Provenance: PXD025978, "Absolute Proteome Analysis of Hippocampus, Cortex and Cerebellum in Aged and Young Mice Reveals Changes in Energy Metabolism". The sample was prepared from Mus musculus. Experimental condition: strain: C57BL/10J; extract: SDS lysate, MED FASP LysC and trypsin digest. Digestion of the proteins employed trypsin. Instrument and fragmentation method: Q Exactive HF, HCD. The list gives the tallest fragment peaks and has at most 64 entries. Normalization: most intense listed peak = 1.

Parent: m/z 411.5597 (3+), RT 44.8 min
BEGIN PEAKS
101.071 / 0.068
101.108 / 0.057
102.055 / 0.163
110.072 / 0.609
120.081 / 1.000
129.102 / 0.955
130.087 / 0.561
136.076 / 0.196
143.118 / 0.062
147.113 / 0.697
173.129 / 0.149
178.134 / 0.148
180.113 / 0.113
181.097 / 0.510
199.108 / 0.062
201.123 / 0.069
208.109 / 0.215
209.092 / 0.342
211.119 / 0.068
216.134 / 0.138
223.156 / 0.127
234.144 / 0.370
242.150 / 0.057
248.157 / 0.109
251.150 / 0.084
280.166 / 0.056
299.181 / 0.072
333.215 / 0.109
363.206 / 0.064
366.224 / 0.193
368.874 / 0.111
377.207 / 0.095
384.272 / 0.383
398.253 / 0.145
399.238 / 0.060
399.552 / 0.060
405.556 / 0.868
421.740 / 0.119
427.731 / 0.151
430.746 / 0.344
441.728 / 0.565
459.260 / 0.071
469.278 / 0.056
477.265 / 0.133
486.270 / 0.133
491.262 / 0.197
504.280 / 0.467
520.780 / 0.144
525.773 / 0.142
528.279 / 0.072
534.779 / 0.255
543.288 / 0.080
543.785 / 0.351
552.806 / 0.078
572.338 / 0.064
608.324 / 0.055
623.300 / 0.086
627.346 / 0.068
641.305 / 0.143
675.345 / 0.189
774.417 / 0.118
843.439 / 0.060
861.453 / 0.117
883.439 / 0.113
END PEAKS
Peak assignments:
147.113 → y1
234.144 → y2
333.215 → y3
366.224 → y6++
430.746 → y7++
504.280 → y8++
552.806 → y9++
368.874 → y9+++
543.785 → b9++
129.102 → y1-H2O
130.087 → y1-NH3
216.134 → y2-H2O
421.740 → y7-H2O++
208.109 → b2-H2O
209.092 → b2-NH3
641.305 → b5-NH3
377.207 → b6-H2O++
883.439 → b7-NH3
441.728 → b7-H2O++
491.262 → b8-H2O++
534.779 → b9-H2O++
101.071 → a1
405.556 → parent-H2O+++
399.238 → int. ERL
528.279 → int. ERLE
101.108 → K immonium
102.055 → E immonium
120.081 → F immonium
Ranking:
#1 QPFERLEVSK (secure, 99%)
Theoretical neutral mass: 1231.6561 Da
Bonds covered: 7 of 9
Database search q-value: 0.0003
Protein: Threonine--tRNA ligase 2, cytoplasmic (Tars3, Q8BLY2)
Protein positions: 281-290
Order not fixed by the main ion series: R5-E7